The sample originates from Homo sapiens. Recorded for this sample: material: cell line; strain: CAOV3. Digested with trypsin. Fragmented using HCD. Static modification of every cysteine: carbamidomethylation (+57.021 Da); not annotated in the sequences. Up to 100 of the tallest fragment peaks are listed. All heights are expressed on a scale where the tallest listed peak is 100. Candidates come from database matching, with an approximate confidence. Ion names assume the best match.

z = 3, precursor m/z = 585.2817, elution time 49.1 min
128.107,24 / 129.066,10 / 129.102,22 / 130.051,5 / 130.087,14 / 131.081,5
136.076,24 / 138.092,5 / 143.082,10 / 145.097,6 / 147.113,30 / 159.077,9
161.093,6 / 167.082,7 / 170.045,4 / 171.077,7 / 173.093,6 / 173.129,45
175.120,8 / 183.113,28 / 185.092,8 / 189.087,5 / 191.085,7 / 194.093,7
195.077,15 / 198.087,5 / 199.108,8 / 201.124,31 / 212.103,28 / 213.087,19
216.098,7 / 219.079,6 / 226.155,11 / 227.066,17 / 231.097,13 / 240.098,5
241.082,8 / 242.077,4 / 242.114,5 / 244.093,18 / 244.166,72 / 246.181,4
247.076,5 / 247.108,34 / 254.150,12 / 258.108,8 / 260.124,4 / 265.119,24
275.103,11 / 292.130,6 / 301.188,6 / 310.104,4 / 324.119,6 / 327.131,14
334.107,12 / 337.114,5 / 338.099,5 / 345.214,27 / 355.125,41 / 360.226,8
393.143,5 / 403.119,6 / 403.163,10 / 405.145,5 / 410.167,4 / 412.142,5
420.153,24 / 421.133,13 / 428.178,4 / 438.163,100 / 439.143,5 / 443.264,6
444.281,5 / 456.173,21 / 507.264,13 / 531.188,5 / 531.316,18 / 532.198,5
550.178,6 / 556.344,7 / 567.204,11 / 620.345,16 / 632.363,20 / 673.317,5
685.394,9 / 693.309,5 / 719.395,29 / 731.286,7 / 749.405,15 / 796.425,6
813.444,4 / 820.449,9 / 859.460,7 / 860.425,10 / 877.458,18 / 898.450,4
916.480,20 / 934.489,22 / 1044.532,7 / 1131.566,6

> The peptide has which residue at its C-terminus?
That is lysine (K).

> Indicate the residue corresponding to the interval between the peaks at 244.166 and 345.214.
The gap is 101.048, which matches threonine (T), residue mass 101.048.

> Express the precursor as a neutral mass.
1752.823 Da, from (m/z − 1.00728) × 3.

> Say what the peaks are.
y(1)+ = 147.113; y(2)+ = 244.166; y(3)+ = 345.214; y(4)+ = 444.281; y(5)+ = 531.316; y(6)+ = 632.363; y(7)+ = 719.395; y(8)+ = 820.449; y(9)+ = 877.458; y(10)+ = 934.489; b(2)+ = 201.124; y(1)-H2O+ = 129.102; y(1)-NH3+ = 130.087; y(2)-H2O+ = 226.155; y(9)-H2O+ = 859.460; y(10)-H2O+ = 916.480; y(12)-H2O+ = 1044.532; y(13)-H2O+ = 1131.566; b(2)-H2O+ = 183.113; b(3)-H2O+ = 254.150; a(2)+ = 173.129; int. SGA-H2O = 198.087; int. SGA = 216.098; int. TAS-H2O = 242.114; int. TAS = 260.124; int. SMD = 334.107; int. ASMD = 405.145

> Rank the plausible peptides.
VTASMDSGAGGTSTSVTPK
Match probability: 99%

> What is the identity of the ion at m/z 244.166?
Peak at m/z 244.166, assigned y(2)+: the last 2 residues (PK), charge 1+.

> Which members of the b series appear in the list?
b2.

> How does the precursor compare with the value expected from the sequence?
Error in ppm: +1.9 (calculated m/z 585.2806).